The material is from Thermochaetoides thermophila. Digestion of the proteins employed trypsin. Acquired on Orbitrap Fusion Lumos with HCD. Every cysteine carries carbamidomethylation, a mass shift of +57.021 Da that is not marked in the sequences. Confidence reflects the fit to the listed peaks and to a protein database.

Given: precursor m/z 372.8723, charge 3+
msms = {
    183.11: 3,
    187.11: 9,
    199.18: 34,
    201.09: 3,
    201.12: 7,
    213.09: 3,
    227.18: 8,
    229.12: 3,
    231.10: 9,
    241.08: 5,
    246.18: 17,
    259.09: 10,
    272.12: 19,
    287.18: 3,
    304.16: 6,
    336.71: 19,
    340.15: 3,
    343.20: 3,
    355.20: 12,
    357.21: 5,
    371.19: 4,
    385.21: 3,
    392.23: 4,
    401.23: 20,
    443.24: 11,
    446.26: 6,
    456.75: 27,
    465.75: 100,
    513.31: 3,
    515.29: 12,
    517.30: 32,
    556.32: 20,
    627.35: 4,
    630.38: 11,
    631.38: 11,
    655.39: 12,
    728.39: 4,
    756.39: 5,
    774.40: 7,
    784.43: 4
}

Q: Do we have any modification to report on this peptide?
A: Modifications to report: none.

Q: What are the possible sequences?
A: {"SVEEVLRER": "very high, 99%"}

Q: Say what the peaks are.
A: 187.11 -> b2; 201.12 -> VE-CO internal; 229.12 -> VE internal; 231.10 -> EE-CO internal; 241.08 -> EE-H2O internal; 259.09 -> EE internal; 287.18 -> y4++; 304.16 -> y2; 336.71 -> y5++; 392.23 -> y6-H2O++; 401.23 -> y6++; 443.24 -> y3-NH3; 456.75 -> y7-H2O++; 465.75 -> y7++; 515.29 -> y8++; 556.32 -> y4-NH3; 655.39 -> y5-NH3; 784.43 -> y6-NH3

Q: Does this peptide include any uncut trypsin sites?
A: The chain stayed uncut after R7, which makes 1.